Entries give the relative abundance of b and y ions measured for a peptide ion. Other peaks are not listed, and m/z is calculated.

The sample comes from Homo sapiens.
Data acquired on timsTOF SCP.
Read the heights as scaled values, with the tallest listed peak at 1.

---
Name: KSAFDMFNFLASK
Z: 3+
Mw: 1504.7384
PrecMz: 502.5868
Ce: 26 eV
m_z: [234.145,305.182,418.266,434.240,471.213,549.267,565.334,679.377,680.307,680.324,827.376]
ab: [0.52,0.34,0.13,0.50,0.40,0.63,1.00,0.38,0.30,0.43,0.31]
label: ["y2","y3","y4","b4","b8^2+","b5","y5","y6","b6","b12^2+","b7"]

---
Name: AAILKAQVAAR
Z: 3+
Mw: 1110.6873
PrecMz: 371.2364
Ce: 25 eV
m_z: [317.193,369.250,372.230,416.262,497.345,544.320,615.357,743.452,856.536]
ab: [0.38,0.45,0.98,0.20,0.71,0.40,1.00,0.25,0.29]
label: ["y3","b4","y7^2+","y4","b5","y5","y6","y7","y8"]

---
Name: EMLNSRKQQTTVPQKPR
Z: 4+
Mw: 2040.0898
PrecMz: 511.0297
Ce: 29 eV
m_z: [272.172,313.193,374.174,400.267,430.226,463.775,528.325,558.285,575.249,625.378,724.446,777.447,821.422,825.494,926.542,956.531]
ab: [0.76,0.55,0.24,0.34,0.50,0.31,0.73,0.76,0.40,1.00,0.18,0.57,0.18,0.54,0.25,0.09]
label: ["y2","y5^2+","b3","y3","b7^2+","y8^2+","y4","b9^2+","b5","y5","y6","y13^2+","b14^2+","y7","y8","y16^2+"]

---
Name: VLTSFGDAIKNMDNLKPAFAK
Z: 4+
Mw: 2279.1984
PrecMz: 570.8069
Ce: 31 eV
m_z: [218.150,267.158,365.218,533.308,567.802,605.329,624.824,661.403,688.871,774.487,866.956,940.490]
ab: [0.45,0.34,0.60,0.66,1.00,0.46,0.34,0.37,0.57,0.49,0.21,0.60]
label: ["y2","y5^2+","y3","y5","y10^2+","b6","y11^2+","y6","y12^2+","y7","y16^2+","y17^2+"]